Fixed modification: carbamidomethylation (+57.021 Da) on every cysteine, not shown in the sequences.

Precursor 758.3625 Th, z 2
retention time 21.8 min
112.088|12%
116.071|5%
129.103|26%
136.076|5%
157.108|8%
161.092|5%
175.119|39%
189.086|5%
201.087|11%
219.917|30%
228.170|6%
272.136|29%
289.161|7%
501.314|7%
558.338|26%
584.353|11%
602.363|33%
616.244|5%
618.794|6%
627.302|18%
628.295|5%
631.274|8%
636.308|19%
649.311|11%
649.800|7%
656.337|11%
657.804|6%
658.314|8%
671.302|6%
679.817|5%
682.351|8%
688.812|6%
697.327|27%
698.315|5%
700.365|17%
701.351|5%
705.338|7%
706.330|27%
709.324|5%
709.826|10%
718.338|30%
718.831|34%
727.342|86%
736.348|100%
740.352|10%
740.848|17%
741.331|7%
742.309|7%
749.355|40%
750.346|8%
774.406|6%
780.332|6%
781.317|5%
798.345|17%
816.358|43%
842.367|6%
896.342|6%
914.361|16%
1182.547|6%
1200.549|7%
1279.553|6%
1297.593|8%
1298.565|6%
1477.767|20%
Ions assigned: {"749.36": "parent-H2O²⁺", "175.12": "y1", "602.36": "y5", "272.14": "y2-NH3", "700.37": "y6-NH3", "914.36": "b8", "112.09": "imm(R-NH3)", "584.35": "y5-H2O", "649.31": "y11-H2O²⁺", "201.09": "b2", "658.31": "y11²⁺", "157.11": "y1-H2O", "501.31": "y4", "289.16": "y2", "649.80": "y11-NH3²⁺", "742.31": "b6", "774.41": "y7", "671.30": "b12²⁺", "896.34": "b8-H2O", "781.32": "b7-H2O"}
Likeliest peptide: AEVKFEGDTLVNR plus a potassium ion in place of a proton (+37.956 Da), site not determined (probable)
From protein: Green fluorescent protein (GFP, P42212) | Precursor neutral mass: 1514.710 Da

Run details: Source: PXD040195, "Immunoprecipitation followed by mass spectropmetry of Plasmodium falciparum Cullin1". Source organism: Plasmodium falciparum 3D7. Sample conditions: material: parasite lysate (asexual erythrocytic stages); genotype: GFP-expressing control; treatment: GFP-Trap immunoprecipitation; time: asynchronous culture; medium: RPMI 1640-albumax with human erythrocytes; extract: GFP-Trap eluate, in-gel tryptic digest. Protease for the digest: trypsin. The spectra come from Q Exactive HF, and fragmentation was by HCD.